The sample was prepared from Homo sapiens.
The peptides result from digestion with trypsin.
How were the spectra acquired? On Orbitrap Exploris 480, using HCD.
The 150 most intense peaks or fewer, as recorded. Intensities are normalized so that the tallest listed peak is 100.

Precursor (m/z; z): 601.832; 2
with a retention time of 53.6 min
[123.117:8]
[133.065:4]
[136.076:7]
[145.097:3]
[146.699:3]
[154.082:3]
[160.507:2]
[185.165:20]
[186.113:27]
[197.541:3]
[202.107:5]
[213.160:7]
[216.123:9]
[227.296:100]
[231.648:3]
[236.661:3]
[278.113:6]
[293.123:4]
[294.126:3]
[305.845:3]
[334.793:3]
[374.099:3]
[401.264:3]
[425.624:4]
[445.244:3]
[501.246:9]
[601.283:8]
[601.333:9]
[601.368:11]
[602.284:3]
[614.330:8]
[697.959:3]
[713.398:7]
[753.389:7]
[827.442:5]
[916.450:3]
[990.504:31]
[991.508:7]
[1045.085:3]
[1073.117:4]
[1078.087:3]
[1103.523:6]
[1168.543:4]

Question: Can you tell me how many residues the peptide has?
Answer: 9 residues long.

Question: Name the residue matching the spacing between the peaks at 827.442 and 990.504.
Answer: Observed difference: 163.062. Matching residue: tyrosine (Y). Residue mass: 163.063.

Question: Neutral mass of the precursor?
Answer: Applying (m/z − 1.00728) × 2 yields 1201.649 Da.

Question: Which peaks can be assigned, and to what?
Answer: Imm-Y at 136.076, a2 at 185.165, b2 at 213.160, y3 at 501.246, y4 at 614.330, y5 at 713.398, y6 at 827.442, y7 at 990.504, y7 13C at 991.508

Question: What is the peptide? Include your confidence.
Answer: LVYNVLYYR - high, 99%

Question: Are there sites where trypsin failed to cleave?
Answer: No, none.

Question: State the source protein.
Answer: High affinity immunoglobulin gamma Fc receptor I (FCGR1A, P12314), residues 131 to 139 (not unique: other genes encoding it, 1).

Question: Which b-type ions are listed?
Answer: b2.